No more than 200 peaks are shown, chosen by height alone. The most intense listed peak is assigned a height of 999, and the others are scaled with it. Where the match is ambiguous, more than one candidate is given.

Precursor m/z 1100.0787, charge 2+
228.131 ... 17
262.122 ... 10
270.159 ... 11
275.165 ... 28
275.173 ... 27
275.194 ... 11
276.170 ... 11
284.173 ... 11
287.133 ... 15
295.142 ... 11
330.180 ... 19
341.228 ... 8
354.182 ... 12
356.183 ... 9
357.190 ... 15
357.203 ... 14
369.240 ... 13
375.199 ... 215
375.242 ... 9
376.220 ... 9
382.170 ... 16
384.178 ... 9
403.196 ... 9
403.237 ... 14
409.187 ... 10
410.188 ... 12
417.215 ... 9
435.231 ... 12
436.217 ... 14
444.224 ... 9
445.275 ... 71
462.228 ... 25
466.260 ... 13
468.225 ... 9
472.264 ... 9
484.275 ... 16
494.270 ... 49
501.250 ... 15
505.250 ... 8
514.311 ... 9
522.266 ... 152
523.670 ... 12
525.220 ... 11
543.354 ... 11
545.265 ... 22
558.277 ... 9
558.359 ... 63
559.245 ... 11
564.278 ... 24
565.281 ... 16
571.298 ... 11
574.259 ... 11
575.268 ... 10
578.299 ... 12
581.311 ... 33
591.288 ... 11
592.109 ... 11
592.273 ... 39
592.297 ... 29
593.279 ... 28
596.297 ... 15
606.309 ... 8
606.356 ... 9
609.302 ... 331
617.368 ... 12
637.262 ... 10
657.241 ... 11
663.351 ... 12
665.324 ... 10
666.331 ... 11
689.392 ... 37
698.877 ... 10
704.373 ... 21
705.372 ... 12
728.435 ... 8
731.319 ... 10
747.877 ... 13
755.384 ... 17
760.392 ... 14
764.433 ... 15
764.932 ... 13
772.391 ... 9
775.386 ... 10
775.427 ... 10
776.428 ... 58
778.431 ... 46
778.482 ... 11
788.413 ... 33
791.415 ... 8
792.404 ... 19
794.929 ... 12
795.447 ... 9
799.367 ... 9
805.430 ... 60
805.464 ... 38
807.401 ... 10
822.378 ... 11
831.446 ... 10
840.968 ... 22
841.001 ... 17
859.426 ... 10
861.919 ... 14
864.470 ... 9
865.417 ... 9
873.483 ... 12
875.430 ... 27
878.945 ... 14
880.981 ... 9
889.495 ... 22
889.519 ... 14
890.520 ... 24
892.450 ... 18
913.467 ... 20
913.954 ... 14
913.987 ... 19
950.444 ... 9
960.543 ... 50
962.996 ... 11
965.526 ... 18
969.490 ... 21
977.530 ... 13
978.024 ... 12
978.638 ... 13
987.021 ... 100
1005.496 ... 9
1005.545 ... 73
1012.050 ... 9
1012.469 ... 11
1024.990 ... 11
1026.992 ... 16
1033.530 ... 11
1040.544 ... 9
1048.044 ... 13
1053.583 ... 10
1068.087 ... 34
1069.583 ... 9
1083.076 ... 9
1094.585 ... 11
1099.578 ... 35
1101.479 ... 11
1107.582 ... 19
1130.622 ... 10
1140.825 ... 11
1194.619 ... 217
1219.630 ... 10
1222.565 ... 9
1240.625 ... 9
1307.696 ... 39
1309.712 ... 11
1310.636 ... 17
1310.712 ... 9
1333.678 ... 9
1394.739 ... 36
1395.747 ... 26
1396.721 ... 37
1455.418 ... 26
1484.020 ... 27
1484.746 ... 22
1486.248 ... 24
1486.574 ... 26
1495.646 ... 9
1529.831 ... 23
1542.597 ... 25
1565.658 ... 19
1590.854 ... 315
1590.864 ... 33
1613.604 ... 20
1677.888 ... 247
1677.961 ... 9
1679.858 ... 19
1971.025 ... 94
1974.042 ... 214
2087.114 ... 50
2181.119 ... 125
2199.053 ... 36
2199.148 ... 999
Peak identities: 275.173 [y3], 445.275 [y5], 558.359 [y6], 689.392 [y7], 776.428 [y8], 889.519 [y9], 960.543 [y10], 1107.582 [y11], 1194.619 [y12], 1307.696 [y13], 1394.739 [y14], 1590.864 [y16], 1677.888 [y17], 228.131 [b2], 375.199 [b3], 522.266 [b4], 609.302 [b5], 805.430 [b7], 892.450 [b8], 1005.545 [b9], 1310.636 [b12], 472.264 [y10-NH3²⁺], 1130.622 [y12-CH4SO], 977.530 [y19-H2O²⁺], 357.190 [b3-H2O], 505.250 [b4-NH3], 591.288 [b5-H2O], 592.273 [b5-NH3], 788.413 [b7-NH3], 875.430 [b8-NH3], 1222.565 [b11-NH3], 494.270 [a4], 2199.148 [parent], 403.196 [internal ALSM], 484.275 [internal PVSIS], 593.279 [b5-NH3 isotope], 978.024 [y19-H2O²⁺ isotope], 1395.747 [y14 isotope]
Putative IDs:
1. NIFFSPVSISM(ox)ALSMLAVGAK: very strong
PTMs: oxidation on M11 | Molecular formula: C100H163N23O28S2 | Error: -2.3 ppm | Matched intensity: 52% | Backbone bonds with an ion: 15 of 20 | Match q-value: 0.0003 | Measured neutral mass: 2198.143 Da

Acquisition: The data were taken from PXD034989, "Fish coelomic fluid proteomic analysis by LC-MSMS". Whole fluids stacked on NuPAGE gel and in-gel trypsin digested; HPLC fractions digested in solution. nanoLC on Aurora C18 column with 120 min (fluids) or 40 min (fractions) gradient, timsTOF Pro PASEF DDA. Proteolytic enzyme: trypsin. MS/MS acquired on timsTOF Pro.